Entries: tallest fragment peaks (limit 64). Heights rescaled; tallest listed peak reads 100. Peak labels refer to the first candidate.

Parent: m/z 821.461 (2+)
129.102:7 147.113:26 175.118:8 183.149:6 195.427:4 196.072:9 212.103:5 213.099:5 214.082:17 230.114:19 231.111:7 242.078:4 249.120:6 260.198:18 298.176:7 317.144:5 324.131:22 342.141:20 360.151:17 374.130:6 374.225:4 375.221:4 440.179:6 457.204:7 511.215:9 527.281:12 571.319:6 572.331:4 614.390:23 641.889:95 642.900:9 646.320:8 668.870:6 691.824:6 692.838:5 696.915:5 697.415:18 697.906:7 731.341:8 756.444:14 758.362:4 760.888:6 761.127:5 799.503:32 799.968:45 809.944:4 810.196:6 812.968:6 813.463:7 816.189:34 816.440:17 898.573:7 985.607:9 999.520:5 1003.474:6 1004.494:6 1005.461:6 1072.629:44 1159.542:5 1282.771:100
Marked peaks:
* 147.11 = y(1)
* 260.20 = y(2)
* 614.39 = y(6)
* 799.50 = y(8)
* 898.57 = y(9)
* 985.61 = y(10)
* 1072.63 = y(11)
* 1282.77 = y(13)
* 641.89 = y(13) 2+
* 756.44 = y(15) 2+
* 360.15 = b(3)
* 457.20 = b(4)
* 129.10 = y(1)-H2O
* 696.92 = y(14)-H2O 2+
* 214.08 = b(2)-H2O
* 342.14 = b(3)-H2O
* 440.18 = b(4)-NH3
* 212.10 = int TQ-H2O
* 230.11 = int TQ
* 298.18 = int PIS
Peptide matches:
1. [+43.0058]-STQPISSVGKPASVIK	confident
Bond coverage: 10 of 15 | Protein match: E3 ubiquitin-protein ligase RBBP6 (RBBP6, Q7Z6E9) | Location: 1335-1350 | Organism: Homo sapiens

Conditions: Taxonomy: Homo sapiens. Sample conditions: strain: U2OS; treatment: untreated; time: 0 h; extract: His10-SUMO-2 conjugate purification (denaturing). The protease here was trypsin. Fragmented by HCD.